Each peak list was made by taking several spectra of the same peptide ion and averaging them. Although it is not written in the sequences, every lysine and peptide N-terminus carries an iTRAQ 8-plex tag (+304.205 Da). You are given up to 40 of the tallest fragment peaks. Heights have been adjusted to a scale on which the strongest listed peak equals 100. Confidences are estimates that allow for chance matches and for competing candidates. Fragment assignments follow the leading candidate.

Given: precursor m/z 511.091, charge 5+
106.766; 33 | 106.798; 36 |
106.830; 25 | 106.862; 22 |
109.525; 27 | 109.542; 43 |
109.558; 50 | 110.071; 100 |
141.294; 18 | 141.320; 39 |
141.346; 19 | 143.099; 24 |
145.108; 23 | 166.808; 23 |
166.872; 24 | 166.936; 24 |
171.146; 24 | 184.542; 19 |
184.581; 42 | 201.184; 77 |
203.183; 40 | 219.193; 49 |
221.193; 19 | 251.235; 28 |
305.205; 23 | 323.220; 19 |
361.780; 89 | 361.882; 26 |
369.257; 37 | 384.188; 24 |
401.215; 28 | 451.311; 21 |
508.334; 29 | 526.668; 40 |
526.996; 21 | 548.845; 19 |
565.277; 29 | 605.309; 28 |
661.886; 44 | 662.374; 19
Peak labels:
  451.311 y(1)
  508.334 y(2)
  369.257 b(1)^2
  661.886 b(6)^2
Leading candidate: KLENNDFAGAVFEGK
ID confidence: 0.90
Formula: C94[13C]21H183N28[15N]3O33; Source protein: Large ribosomal subunit protein uL10c (RPL10, Q9FY50); Protein positions: 144-158; Protein's organism: Arabidopsis thaliana

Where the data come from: Source organism: Arabidopsis thaliana. Fragmentation by HCD.